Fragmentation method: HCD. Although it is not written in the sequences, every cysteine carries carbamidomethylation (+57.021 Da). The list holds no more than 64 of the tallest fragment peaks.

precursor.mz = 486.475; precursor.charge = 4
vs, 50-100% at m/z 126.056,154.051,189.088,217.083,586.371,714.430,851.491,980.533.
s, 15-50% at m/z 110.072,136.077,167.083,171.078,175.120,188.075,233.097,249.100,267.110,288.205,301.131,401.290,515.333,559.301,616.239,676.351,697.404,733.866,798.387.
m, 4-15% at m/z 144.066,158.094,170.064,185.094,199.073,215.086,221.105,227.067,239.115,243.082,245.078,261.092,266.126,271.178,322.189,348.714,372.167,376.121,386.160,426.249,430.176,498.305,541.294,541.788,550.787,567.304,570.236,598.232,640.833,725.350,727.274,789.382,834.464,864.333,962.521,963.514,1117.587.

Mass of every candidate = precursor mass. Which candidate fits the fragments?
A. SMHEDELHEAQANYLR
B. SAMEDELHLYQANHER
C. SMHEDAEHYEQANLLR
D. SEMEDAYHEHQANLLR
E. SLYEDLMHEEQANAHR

D, peptide SEMEDAYHEHQANLLR. Per candidate, the matched b and y ions number 2 for A, 2 for B, 6 for C, 16 for D and 1 for E.

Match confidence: 99%
Annotation:
y1: 175.120
y2: 288.205
y3: 401.290
y4: 515.333
y5: 586.371
y6: 714.430
y7: 851.491
y7++: 426.249
y8: 980.533
y9: 1117.587
y9++: 559.301
y10++: 640.833
y11++: 676.351
y12++: 733.866
y13++: 798.387
b2: 217.083
y1-NH3: 158.094
y2-NH3: 271.178
y4-NH3: 498.305
y6-NH3: 697.404
y7-NH3: 834.464
y8-H2O: 962.521
y8-NH3: 963.514
y9-NH3++: 550.787
y12-NH3++: 725.350
y13-H2O++: 789.382
b2-H2O: 199.073
a2: 189.088
internal ED-H2O: 227.067
internal EM-CO: 233.097
internal HE-CO: 239.115
internal EM-H2O: 243.082
internal ED: 245.078
internal HE-H2O: 249.100
internal EM: 261.092
internal HQ: 266.126
internal HE: 267.110
internal YH: 301.131
internal AYH: 372.167
internal MED: 376.121
internal YHE: 430.176
imm(H): 110.072
imm(Y): 136.077